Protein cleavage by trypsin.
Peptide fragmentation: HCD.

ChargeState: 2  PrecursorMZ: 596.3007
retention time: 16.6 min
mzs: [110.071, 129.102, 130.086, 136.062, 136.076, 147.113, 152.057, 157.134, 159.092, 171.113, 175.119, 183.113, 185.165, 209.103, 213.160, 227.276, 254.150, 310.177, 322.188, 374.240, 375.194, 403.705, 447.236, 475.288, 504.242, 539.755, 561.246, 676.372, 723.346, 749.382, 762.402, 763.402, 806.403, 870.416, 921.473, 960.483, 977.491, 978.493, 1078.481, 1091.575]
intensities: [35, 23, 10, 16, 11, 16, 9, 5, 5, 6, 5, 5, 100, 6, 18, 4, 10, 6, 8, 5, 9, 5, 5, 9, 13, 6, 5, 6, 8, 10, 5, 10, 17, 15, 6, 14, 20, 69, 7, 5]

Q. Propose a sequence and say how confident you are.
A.
#1 IAHFFEHYK, secure

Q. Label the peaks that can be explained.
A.
ion	m/z
y1	147.113
y2	310.177
y3	447.236
y5	723.346
y6	870.416
y7 2+	504.242
y8 2+	539.755
b3	322.188
y1-H2O	129.102
y1-NH3	130.086
a2	157.134
internal HFFE	561.246
imm H	110.071
imm Y	136.076

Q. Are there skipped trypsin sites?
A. It has none.

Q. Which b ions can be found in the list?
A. b3.

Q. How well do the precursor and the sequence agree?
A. The calculated value is m/z 596.3009, and the resulting error is -0.4 ppm.